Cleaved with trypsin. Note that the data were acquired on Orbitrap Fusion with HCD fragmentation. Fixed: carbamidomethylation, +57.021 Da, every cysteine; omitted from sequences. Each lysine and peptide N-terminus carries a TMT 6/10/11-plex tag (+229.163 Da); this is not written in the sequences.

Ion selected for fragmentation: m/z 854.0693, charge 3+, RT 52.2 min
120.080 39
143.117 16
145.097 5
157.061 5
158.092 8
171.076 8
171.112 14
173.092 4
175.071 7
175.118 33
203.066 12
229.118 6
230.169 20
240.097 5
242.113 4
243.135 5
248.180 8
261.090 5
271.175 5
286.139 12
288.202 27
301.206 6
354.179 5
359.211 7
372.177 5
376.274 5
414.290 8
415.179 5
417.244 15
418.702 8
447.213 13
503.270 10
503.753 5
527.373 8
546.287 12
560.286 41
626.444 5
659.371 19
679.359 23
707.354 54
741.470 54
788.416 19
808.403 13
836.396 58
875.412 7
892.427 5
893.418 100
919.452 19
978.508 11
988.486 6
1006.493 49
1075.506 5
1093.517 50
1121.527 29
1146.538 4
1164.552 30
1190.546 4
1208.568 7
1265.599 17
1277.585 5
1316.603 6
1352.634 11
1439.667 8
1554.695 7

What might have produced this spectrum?
1. EGSGFEGLDSSTASSMELEELR	0.99

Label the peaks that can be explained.
imm(F) 120.080, GL-CO internal 143.117, TA-CO internal 145.097, SS-H2O internal 157.061, y1-NH3 158.092, GL internal 171.112, TA internal 173.092, SS internal 175.071, y1 175.118, DS internal 203.066, LD internal 229.118, intact tag 230.169, EL internal 243.135, ME internal 261.090, y2-NH3 271.175, GLD internal 286.139, y2 288.202, b1 359.211, ELE internal 372.177, EGLD internal 415.179, y3 417.244, b3 503.270, y4 546.287, b4 560.286, y5 659.371, a5 679.359, b5 707.354, y6 788.416, a6 808.403, b6 836.396, b7-H2O 875.412, b7 893.418, y7 919.452, a8 978.508, b8-H2O 988.486, b8 1006.493, y9-H2O 1075.506, y9 1093.517, b9 1121.527, y10-H2O 1146.538, y10 1164.552, b10-H2O 1190.546, b10 1208.568, y11 1265.599, b11-H2O 1277.585, y12 1352.634, y13 1439.667, b14 1554.695

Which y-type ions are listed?
y1, y2, y3, y4, y5, y6, y7, y9, y10, y11, y12 and y13.

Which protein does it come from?
Golgin subfamily A member 5 (GOLGA5, Q8TBA6), residues 451 to 472.

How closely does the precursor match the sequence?
The deviation from the calculated m/z of 854.0689 is +0.4 ppm.

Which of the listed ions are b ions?
b1, b3, b4, b5, b6, b7, b8, b9, b10 and b14.